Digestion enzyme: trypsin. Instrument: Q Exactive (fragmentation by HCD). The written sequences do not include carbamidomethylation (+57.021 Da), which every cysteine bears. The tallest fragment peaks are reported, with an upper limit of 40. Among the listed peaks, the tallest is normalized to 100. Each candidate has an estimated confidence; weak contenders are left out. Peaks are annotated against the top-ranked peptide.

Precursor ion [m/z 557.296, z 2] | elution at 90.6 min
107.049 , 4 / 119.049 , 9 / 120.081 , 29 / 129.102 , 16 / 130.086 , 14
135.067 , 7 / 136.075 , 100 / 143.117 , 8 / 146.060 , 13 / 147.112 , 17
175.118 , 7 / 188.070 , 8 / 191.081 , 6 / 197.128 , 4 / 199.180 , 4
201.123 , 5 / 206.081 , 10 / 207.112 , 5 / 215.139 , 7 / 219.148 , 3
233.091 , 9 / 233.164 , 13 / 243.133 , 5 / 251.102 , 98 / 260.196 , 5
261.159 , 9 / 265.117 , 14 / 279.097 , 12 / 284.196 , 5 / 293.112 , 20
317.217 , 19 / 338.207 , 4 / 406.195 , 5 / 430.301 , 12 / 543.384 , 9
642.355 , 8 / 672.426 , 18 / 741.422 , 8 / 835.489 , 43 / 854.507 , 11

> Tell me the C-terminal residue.
K, lysine.

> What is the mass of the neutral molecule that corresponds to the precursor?
The m/z less the proton mass (1.00728), all multiplied by 2, is 1112.577 Da.

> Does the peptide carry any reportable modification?
No reportable modification.

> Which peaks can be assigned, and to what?
y1 (147.112) | y2 (260.196) | y3 (317.217) | y4 (430.301) | y5 (543.384) | y6 (672.426) | y7 (835.489) | b2 (279.097) | y1-H2O (129.102) | y1-NH3 (130.086) | a2 (251.102) | internal-EI-CO (215.139) | internal-EI (243.133) | internal-YE-CO (265.117) | internal-ILG (284.196) | internal-YE (293.112) | internal-YEI (406.195) | immonium Y (136.075)

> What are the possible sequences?
DYYEILGLK
Reliability: 0.99
Alternatives: none found